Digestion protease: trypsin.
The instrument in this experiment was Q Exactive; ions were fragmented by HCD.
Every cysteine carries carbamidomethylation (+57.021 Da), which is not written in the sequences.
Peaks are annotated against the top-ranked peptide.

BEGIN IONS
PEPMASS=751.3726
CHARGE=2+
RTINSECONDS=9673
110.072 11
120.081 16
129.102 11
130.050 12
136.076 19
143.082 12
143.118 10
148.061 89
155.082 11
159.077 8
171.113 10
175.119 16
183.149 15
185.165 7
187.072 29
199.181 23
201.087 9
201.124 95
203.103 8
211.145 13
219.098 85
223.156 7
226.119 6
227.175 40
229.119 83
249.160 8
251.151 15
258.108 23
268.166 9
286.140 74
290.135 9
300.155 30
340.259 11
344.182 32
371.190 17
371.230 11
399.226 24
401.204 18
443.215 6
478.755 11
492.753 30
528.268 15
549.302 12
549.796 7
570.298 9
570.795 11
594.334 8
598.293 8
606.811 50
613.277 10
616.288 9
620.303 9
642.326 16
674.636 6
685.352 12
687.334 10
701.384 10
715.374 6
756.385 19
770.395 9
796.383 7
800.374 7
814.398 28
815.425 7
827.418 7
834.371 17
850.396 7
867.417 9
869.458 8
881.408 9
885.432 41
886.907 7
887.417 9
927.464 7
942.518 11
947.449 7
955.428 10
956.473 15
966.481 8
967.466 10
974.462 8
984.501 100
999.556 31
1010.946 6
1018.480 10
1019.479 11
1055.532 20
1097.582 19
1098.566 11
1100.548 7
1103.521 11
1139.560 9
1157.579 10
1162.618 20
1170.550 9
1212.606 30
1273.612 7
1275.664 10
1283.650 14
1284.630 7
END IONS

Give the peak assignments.
mz,ion
130.050,y1-H2O
143.082,AA internal
143.118,LG-CO internal
148.061,y1
159.077,DA-CO internal
171.113,LG internal
187.072,DA internal
201.087,y2-H2O
201.124,a2
219.098,y2
229.119,b2
258.108,DAA internal
286.140,b3
290.135,y3
300.155,GLE internal
371.190,LDAA internal
371.230,a4
399.226,b4
443.215,b8^2
492.753,b9^2
528.268,b5
549.302,b10^2
598.293,b11-NH3^2
606.811,b11^2
642.326,b12^2
685.352,y13-NH3^2
770.395,b7
867.417,b8-H2O
885.432,b8
956.473,y9-H2O
966.481,b9-H2O
967.466,b9-NH3
984.501,b9
1097.582,b10
1103.521,y10
1212.606,b11
1273.612,y12
1283.650,b12

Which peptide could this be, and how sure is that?
DLGLENKDVLDAAE
Reliability: 99%

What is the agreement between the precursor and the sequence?
m/z (calc) = 751.3727; error = -0.1 ppm.